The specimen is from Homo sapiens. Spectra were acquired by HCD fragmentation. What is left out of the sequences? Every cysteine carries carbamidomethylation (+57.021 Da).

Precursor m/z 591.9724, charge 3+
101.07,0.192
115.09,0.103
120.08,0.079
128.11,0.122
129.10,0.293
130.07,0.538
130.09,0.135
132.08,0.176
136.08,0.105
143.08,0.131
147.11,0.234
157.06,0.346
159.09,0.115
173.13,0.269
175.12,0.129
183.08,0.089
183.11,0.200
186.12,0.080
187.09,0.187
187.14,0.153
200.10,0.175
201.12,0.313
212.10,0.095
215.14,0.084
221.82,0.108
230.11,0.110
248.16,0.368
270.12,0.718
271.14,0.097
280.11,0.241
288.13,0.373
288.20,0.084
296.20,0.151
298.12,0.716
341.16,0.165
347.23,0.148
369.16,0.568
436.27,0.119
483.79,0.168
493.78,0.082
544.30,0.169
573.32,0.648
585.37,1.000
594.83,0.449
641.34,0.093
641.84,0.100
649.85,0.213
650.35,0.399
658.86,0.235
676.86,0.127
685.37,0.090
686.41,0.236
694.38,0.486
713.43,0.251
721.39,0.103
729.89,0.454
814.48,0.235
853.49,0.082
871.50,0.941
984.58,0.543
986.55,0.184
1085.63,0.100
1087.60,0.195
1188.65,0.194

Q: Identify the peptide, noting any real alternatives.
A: EWAAQTTDGKLPEVTK
Conf.: very high, 99%

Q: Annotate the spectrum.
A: 101.07 immonium Q, 115.09 int AA-28, 129.10 y1-18, 130.09 y1-17, 143.08 int AA, 147.11 y1, 159.09 immonium W, 173.13 int VT-28, 183.11 int VT-18, 186.12 int GK, 200.10 int AQ, 201.12 int VT, 212.10 int QT-18, 230.11 int QT, 248.16 y2, 271.14 int AAQ, 288.13 a2, 298.12 b2-18, 347.23 y3, 369.16 b3-18, 436.27 y8^2, 493.78 y9^2, 544.30 y10^2, 573.32 y5, 594.83 y11^2, 649.85 y12-18^2, 650.35 y12-17^2, 658.86 y12^2, 685.37 y13-18^2, 686.41 y6, 694.38 y13^2, 721.39 y14-17^2, 729.89 y14^2, 986.55 y9, 1087.60 y10, 1188.65 y11

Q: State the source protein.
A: Serpin H1 (SERPINH1, P50454), residues 175 to 190.

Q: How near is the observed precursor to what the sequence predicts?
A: Calc. m/z 591.9721, error +0.5 ppm.

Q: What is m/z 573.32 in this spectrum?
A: m/z 573.32 corresponds to y5, i.e. the last 5 residues (PEVTK), charge 1+.

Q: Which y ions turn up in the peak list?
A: y1, y2, y3, y5, y6, y8, y9, y10, y11, y12, y13 and y14.